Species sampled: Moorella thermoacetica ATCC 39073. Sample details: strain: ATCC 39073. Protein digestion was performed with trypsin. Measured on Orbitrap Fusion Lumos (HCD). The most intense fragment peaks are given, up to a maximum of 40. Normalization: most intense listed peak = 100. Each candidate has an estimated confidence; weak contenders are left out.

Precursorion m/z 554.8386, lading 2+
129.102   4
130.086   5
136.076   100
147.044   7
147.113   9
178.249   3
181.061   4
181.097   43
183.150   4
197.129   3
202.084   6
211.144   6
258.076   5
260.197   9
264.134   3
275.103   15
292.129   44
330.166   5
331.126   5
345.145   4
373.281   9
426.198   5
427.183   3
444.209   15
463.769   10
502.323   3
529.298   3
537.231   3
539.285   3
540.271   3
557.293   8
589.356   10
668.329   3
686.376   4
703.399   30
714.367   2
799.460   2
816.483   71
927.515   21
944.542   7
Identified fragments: no assignments
Possible identities: none found